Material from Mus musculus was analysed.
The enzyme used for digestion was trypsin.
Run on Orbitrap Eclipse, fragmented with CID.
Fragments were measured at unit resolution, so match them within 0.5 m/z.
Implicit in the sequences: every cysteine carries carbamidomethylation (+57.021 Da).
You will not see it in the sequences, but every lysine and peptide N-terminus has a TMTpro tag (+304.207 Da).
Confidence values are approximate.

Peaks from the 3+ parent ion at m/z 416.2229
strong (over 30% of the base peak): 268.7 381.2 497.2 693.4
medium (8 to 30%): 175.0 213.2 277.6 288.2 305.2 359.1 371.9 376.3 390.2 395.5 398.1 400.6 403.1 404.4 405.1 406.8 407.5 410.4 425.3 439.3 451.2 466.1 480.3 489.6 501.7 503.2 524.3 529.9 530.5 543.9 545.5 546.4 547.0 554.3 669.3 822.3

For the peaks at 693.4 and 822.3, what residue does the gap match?
The distance between the peaks is 128.9, which fits the residue mass of glutamate (E), 129.0.

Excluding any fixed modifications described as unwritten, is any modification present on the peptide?
Negative.

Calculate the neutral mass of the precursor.
It comes to 1245.647 Da, via (m/z − 1.00728) × 3.

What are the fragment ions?
175.0 -> y1, 288.2 -> y2, 425.3 -> y3, 213.2 -> y3^2+, 554.3 -> y4, 277.6 -> y4^2+, 669.3 -> y5, 693.4 -> b3, 822.3 -> b4, 480.3 -> b5^2+, 268.7 -> y4-H2O^2+, 390.2 -> a1, 410.4 -> precursor-H2O^3+

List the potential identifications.
LCDEHLR
Reliability: 0.98

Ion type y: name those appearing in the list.
y1, y2, y3, y4 and y5.

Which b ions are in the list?
b3, b4 and b5.

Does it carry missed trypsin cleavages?
Zero missed sites.

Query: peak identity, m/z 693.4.
m/z 693.4 is identified as b3, representing the first 3 residues (LCD), charge 1+.